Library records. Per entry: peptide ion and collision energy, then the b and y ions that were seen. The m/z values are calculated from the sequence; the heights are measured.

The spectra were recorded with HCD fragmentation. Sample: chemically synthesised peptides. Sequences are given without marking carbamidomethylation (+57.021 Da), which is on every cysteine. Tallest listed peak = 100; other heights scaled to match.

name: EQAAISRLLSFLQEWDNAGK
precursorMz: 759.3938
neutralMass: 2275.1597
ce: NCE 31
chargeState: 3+
mz: [147.113,204.134,258.108,275.171,329.146,389.214,400.183,435.246,474.215,504.241,530.757,690.321,819.363,838.941,882.457,886.970,938.999,947.422,974.518,982.568,1010.037,1060.506,1069.600,1207.574,1216.668,1294.606,1329.753]
intensity: [24,23,46,19,16,33,6,4,7,29,8,59,75,8,55,7,46,60,51,12,100,30,11,10,15,17,12]
label: ["y1","y2","b2","y3","b3","y4","b4","b8^2","y8^2","y5","y9^2","y6","y7","y14^2","y15^2","b15^2","y16^2","y8","y17^2","b9","y18^2","y9","b10","y10","b11","y11","b12"]

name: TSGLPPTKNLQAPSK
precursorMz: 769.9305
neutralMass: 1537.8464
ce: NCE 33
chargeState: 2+
mz: [147.113,189.087,234.145,246.108,331.198,359.193,402.235,456.245,530.293,542.311,590.838,643.377,647.380,675.891,719.407,757.420,885.515,896.484,986.563,1083.616,1137.626,1180.668,1208.663]
intensity: [8,5,5,29,48,6,9,1,1,13,100,2,1,1,1,4,3,1,3,17,1,46,3]
label: ["y1","b2","y2","b3","y3","b4","y4","b5","y5","y10^2","y11^2","y6","y12^2","y13^2","y14^2","y7","y8","b9","y9","y10","b11","y11","b12"]

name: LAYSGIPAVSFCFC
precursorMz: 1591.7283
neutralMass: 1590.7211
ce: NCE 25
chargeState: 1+
mz: [326.117,435.224,486.148,492.245,605.329,633.216,702.382,720.248,773.419,819.316,872.488,959.520,987.406,1100.490,1106.588,1157.512,1244.544,1266.619,1407.607,1413.687]
intensity: [2,1,4,6,14,2,2,4,4,4,14,4,100,2,3,2,2,2,3,2]
label: ["y2","b4","y3","b5","b6","y4","b7","y5","b8","y6","b9","b10","y8","y9","b11","y10","y11","b12","y12","b13"]

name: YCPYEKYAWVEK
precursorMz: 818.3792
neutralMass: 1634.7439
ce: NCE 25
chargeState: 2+
mz: [147.113,276.155,324.101,375.224,421.154,421.181,561.303,584.217,608.306,631.271,632.340,656.832,680.805,713.260,736.848,745.326,795.404,841.355,923.499,1004.418,1052.541,1075.455,1215.604,1261.535,1312.657,1360.603,1489.646]
intensity: [5,10,51,5,2,1,5,2,2,1,4,100,1,3,16,1,7,1,8,1,6,2,3,2,57,4,2]
label: ["y1","y2","b2","y3","b3","b6^2","y4","b4","y9^2","b9^2","y5","y10^2","b10^2","b5","y11^2","b11^2","y6","b6","y7","b7","y8","b8","y9","b9","y10","b10","b11"]

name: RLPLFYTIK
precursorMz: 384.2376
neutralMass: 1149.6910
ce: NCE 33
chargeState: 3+
mz: [147.113,184.126,260.197,270.192,361.245,480.329,524.308,627.398,671.376]
intensity: [25,2,17,100,17,48,20,8,10]
label: ["y1","b3^2","y2","b2","y3","b4","y4","b5","y5"]

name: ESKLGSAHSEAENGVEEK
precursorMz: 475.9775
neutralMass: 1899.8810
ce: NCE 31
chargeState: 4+
mz: [147.113,173.092,203.103,217.082,252.637,258.145,276.155,345.177,405.198,405.709,449.225,458.261,466.548,504.266,513.746,549.265,561.288,591.287,613.786,614.776,670.807,673.352,675.331,699.318,810.410]
intensity: [57,11,2,10,9,42,46,3,100,10,9,11,20,38,22,42,65,6,46,8,5,2,26,20,6]
label: ["y1","b3^2","y3^2","b2","y4^2","b5^2","y2","b3","y3","b8^2","b9^2","b4","b14^3","y4","b10^2","b11^2","y5","y17^3","b12^2","y11^2","b13^2","b7","y6","b14^2","b8"]

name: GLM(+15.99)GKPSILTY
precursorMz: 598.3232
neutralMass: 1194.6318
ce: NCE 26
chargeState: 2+
mz: [171.113,182.081,283.129,318.148,375.170,396.213,400.720,457.262,503.265,507.786,509.297,513.270,569.812,600.317,687.349,693.382,800.433,821.477,878.498,913.518,1014.565,1025.534]
intensity: [10,43,100,15,4,7,3,12,11,30,1,7,1,1,3,9,30,1,20,65,16,11]
label: ["b2","y1","y2","b3","b4","y3","b8^2","b9^2","b5","b10^2","y4","y9^2","y10^2","b6","b7","y6","b8","y7","y8","b9","b10","y9"]

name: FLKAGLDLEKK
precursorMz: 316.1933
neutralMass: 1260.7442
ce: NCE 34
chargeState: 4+
mz: [147.113,259.171,275.208,401.737,404.250,517.334,632.361,745.424,802.467,873.504]
intensity: [94,27,100,17,65,48,52,21,26,15]
label: ["y1","y4^2","y2","y7^2","y3","y4","y5","b7","y7","y8"]